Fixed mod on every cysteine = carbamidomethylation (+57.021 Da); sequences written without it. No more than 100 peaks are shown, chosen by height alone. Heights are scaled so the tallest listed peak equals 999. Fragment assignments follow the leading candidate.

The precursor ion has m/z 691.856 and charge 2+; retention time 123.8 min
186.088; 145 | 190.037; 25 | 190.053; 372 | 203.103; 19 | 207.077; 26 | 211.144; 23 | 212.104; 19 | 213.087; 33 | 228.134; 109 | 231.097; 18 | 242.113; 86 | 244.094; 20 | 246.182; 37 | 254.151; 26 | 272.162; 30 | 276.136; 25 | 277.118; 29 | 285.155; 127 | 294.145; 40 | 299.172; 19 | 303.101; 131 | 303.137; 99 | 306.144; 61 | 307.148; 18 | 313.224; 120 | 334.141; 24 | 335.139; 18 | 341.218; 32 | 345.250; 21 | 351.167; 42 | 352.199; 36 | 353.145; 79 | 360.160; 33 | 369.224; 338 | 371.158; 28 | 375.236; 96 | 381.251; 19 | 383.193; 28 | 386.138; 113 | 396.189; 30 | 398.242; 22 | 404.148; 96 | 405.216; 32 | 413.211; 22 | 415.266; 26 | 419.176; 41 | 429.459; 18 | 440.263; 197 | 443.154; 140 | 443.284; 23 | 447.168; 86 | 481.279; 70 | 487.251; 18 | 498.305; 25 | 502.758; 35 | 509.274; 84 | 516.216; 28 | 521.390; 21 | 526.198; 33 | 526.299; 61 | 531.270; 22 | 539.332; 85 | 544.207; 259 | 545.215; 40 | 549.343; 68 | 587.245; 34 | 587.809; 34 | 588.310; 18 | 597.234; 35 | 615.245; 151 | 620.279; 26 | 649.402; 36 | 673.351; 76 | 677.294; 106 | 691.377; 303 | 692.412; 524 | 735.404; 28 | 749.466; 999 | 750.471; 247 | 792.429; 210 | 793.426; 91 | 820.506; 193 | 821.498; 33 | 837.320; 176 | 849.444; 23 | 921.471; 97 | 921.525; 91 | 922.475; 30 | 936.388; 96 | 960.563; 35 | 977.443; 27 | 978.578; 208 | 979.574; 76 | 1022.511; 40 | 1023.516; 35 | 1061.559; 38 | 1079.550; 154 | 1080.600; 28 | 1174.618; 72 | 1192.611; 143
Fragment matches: 369.224 y3, 440.263 y4, 539.332 y5, 749.466 y7, 375.236 y7++, 820.506 y8, 978.578 y10, 352.199 y3-NH3, 960.563 y10-H2O, 481.279 y10-NH3++, 381.251 int. APLV, 750.471 y7 isotope, 979.574 y10 isotope
Candidates, best first:
* (carb)-METGTAPLVAPPR: 0.99
PTMs: carbamylation on the N-terminus; Calculated mass: 1381.7024 Da; Protein: TBC1 domain family member 10B (TBC1D10B, Q4KMP7); Residues: 1-13; Observed mass: 1381.697 Da; Residues the ladder does not order: M1-T3, G4-T5, P7-L8, P11-R13

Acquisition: Species sampled: Homo sapiens. Recorded for this sample: run type: fraction series; material: cell lysate tryptic digest; method: 2D SCX-RP UHPLC-MS/MS, long gradients; fraction: SCX flow-through. Peptides were produced with trypsin as the protease. Dissociation method: HCD.